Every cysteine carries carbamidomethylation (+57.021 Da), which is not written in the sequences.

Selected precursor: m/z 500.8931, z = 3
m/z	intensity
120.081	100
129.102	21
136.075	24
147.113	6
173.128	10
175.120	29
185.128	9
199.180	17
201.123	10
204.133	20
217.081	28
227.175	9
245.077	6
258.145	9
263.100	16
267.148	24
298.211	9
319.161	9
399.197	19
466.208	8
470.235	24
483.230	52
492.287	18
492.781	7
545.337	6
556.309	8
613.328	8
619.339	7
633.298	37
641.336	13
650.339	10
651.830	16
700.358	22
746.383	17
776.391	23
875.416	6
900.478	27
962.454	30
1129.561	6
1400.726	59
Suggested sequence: FFDESELYAHDK
ID confidence: almost certain
Theoretical neutral mass: 1499.6569 Da
Share of listed intensity explained: 40%
Cleavages seen: 7 of 11
Protein's organism: Trichoplusia ni
Assigned peaks: 120.081 Imm-F; 129.102 y1-H2O; 136.075 Imm-Y; 147.113 y1; 267.148 a2; 399.197 y3; 470.235 y4; 633.298 y5; 746.383 y6; 875.416 y7; 962.454 y8

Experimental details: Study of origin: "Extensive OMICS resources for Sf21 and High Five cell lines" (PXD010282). The study covers Spodoptera frugiperda and Trichoplusia ni. Sample details: strain: High Five; material: cells; extract: tryptic peptides, high pH reversed-phase prefractionated; method: MaxQuant Andromeda peak list, HCD FTMS. The peptides result from digestion with trypsin. The software merged each recognised isotope cluster into one peak at charge 1.